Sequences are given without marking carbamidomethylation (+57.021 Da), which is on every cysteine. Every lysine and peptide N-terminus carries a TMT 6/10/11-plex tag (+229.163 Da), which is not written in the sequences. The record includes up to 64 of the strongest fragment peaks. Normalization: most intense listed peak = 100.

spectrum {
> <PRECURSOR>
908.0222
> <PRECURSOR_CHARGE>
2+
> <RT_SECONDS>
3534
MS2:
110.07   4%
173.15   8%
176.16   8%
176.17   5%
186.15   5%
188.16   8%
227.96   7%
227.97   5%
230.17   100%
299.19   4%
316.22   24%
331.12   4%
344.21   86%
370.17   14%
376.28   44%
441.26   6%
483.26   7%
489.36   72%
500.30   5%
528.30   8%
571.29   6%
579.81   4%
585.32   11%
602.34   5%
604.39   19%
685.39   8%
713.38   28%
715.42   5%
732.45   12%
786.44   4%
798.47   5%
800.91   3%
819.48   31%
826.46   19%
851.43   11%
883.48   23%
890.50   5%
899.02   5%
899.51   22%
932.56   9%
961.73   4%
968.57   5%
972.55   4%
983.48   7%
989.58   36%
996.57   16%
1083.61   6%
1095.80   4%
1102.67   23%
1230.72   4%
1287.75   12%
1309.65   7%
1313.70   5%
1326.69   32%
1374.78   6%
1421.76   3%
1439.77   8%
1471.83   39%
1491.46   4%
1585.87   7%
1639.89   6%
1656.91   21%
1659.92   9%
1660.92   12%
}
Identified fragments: 230.17 is cleaved tag | 316.22 is a1 | 331.12 is internal SQD | 344.21 is b1 | 370.17 is internal PSGQ | 376.28 is y1 | 441.26 is b2 | 483.26 is internal PSGQL | 489.36 is y2 | 500.30 is a3 | 528.30 is b3 | 585.32 is b4 | 604.39 is y3 | 685.39 is a5 | 713.38 is b5 | 715.42 is y4-NH3 | 732.45 is y4 | 798.47 is a6 | 819.48 is y5 | 826.46 is b6 | 883.48 is b7 | 899.02 is precursor-H2O++ | 899.51 is precursor-NH3++ | 932.56 is y6 | 968.57 is a8 | 972.55 is y7-NH3 | 989.58 is y7 | 996.57 is b8 | 1083.61 is b9 | 1102.67 is y8 | 1230.72 is y9 | 1287.75 is y10 | 1309.65 is b11-NH3 | 1326.69 is b11 | 1374.78 is y11 | 1421.76 is b12-H2O | 1439.77 is b12 | 1471.83 is y12
Proposed sequence: NPSGQLGLSQDIK
Conf.: very high, 99%
Mods: only the fixed ones
Calculated mass: 1814.0304 Da
Intensity explained: 82%
Cleavages seen: 12 of 12
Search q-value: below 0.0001
Source protein: CG9135 protein (Dmel\CG9135, Q9VMI5)
Location: 143-155
Protein's organism: Drosophila melanogaster
Neutral mass: 1814.030 Da

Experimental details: The sample under study is from Drosophila melanogaster. 18-24 h embryos lysed in NP40 buffer; anti-HA magnetic bead IP; methanol/chloroform precipitation, trypsin digestion, TMT10plex labelling, pooled; MudPIT (C18/SCX) nanoLC-MS/MS with data-dependent HCD on Orbitrap. Conditions of this sample: material: embryos; time: 18-24 h after egg laying; extract: anti-HA immunoprecipitation; mixed conditions: BRWD3-HA IP and Oregon-R control IP, 3 replicates each. Digestion enzyme: trypsin. Instrument: Orbitrap Fusion; fragmentation: HCD.